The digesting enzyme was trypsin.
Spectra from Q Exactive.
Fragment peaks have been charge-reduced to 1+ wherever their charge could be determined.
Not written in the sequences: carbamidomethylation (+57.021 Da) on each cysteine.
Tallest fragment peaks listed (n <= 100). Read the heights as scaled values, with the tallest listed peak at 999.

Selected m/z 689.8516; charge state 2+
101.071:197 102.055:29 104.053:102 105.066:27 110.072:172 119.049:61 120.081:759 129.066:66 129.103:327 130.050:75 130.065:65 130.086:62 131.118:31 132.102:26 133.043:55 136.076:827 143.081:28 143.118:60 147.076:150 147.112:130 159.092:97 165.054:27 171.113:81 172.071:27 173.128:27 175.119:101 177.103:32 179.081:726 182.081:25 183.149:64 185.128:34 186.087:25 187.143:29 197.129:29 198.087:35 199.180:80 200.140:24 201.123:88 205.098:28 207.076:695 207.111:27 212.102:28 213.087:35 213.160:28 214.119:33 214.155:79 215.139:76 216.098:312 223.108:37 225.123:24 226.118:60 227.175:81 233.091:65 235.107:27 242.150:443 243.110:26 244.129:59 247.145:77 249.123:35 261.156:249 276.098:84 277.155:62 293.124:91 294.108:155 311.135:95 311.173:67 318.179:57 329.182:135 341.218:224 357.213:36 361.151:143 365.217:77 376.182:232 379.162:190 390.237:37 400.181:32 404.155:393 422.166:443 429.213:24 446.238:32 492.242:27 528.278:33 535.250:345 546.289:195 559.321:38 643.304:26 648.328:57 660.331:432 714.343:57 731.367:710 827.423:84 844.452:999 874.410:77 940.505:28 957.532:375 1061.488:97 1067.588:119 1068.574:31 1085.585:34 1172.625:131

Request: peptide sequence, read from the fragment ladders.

The 2+ precursor ion, m/z 689.8516, has neutral mass 1377.689 Da.

y-ion ladder, read starting at the C-terminus, from H2O plus a proton (19.018):
y1 147.112: +128.094 = K
y2 261.156: +114.044 = N
y3 376.182: +115.026 = D
y5 546.289: +170.107 = possibly A + V, or G + L/I
y6 660.331: +114.042 = N
y7 731.367: +71.036 = A
y8 844.452: +113.085 = L/I
y9 957.532: +113.080 = L/I
y10 1085.585: +128.053 = Q
y11 1172.625: +87.040 = S
Mass difference, last y ion to MH+: 206.07 = Y with the terminal +43.01

b ions, from the N-terminus, starting at a proton (1.007):
b1 207.076: +206.069 = Y with the terminal +43.01
b2 294.108: +87.032 = S
b3 422.166: +128.058 = Q
b4 535.250: +113.084 = L/I
b5 648.328: +113.078 = L/I

Sequence with mass gaps: [Carbamyl]-YSQLLAN{170.107}DNK. Read L as L or I.

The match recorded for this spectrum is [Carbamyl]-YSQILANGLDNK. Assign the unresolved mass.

170.107 = GL (calculated 170.106)
The peptide's calculated mass is 1377.689 Da.

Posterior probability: 90%
What each peak is:
844.452 y8+
136.076 Y immonium
179.081 a1+
731.367 y7+
207.076 b1+
242.150 int(QI)
422.166 b3+
660.331 y6+
404.155 b3-H2O+
957.532 y9+
535.250 b4+
129.103 y1-H2O+
216.098 int(SQ)
261.156 y2+
376.182 y3+
101.071 Q immonium
546.289 y5+
294.108 b2+
329.182 int(SQI)
1172.625 y11+
147.112 y1+
1067.588 y10-H2O+
276.098 b2-H2O+
827.423 y8-NH3+
227.175 int(IL)
171.113 int(GL)
199.180 int(IL-CO)
214.155 int(QI-CO)
311.173 int(SQI-H2O)
130.086 y1-NH3+
143.118 int(GL-CO)
244.129 y2-NH3+
714.343 y7-NH3+
648.328 b5+
198.087 int(SQ-H2O)
185.128 int(LA)
1085.585 y10+
528.278 y5-H2O+
400.181 int(NGLD)
1068.574 y10-NH3+
940.505 y9-NH3+
172.071 int(NG)
643.304 y6-NH3+
243.110 int(ANG)
186.087 int(AN)